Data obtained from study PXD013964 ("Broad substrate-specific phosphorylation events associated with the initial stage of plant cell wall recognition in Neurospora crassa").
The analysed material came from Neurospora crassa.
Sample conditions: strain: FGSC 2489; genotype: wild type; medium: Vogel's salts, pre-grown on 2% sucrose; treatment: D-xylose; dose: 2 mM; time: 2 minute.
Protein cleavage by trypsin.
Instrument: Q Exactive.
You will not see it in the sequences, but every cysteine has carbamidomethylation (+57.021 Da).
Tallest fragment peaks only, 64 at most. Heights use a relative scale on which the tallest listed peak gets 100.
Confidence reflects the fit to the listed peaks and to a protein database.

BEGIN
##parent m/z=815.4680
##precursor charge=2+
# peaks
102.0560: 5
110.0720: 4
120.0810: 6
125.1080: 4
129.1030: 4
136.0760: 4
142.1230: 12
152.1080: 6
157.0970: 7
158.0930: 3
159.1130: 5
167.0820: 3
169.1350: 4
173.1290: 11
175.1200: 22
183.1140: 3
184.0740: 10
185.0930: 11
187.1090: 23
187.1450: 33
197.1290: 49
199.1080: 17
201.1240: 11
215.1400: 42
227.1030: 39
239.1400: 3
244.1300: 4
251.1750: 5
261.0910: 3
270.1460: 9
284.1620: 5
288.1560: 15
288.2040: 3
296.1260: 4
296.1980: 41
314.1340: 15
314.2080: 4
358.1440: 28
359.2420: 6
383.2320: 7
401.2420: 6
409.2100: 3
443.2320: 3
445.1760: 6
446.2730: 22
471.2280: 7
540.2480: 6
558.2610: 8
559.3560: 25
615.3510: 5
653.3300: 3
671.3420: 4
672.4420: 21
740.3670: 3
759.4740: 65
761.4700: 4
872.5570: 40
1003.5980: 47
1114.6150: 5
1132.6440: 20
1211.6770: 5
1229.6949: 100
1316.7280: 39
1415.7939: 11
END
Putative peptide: LTVSPEMLSLLSALR
Conf.: 99%
PTMs: none; Calculated mass: 1628.9171 Da; Precursor mass error: +2.6 ppm; Backbone bonds with an ion: 13 of 14; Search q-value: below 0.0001; From protein: Phosphomannomutase (sec53, Q7SCR9); Organism: Neurospora crassa; Stretches of unproven order: L1-T2
Ion assignments: 102.0560 = immonium E, 157.0970 = SP-CO internal, 158.0930 = y1-NH3, 159.1130 = VS-CO internal, 167.0820 = SP-H2O internal, 173.1290 = TV-CO internal, 175.1200 = y1, 183.1140 = TV-H2O internal, 185.0930 = SP internal, 187.1090 = VS internal, 187.1450 = a2, 197.1290 = b2-H2O, 199.1080 = PE-CO internal, 201.1240 = TV internal, 215.1400 = b2, 227.1030 = PE internal, 261.0910 = EM internal, 270.1460 = TVS-H2O internal, 284.1620 = VSP internal, 288.1560 = TVS internal, 288.2040 = y2, 296.1260 = SPE-H2O internal, 296.1980 = b3-H2O, 314.1340 = SPE internal, 314.2080 = b3, 358.1440 = PEM internal, 359.2420 = y3, 383.2320 = b4-H2O, 401.2420 = b4, 445.1760 = SPEM internal, 446.2730 = y4, 471.2280 = PEML internal, 558.2610 = PEMLS internal, 559.3560 = y5, 615.3510 = y11^2, 671.3420 = PEMLSL internal, 672.4420 = y6, 740.3670 = b7-H2O, 759.4740 = y7, 872.5570 = y8, 1003.5980 = y9, 1132.6440 = y10, 1211.6770 = y11-H2O, 1229.6949 = y11, 1316.7280 = y12, 1415.7939 = y13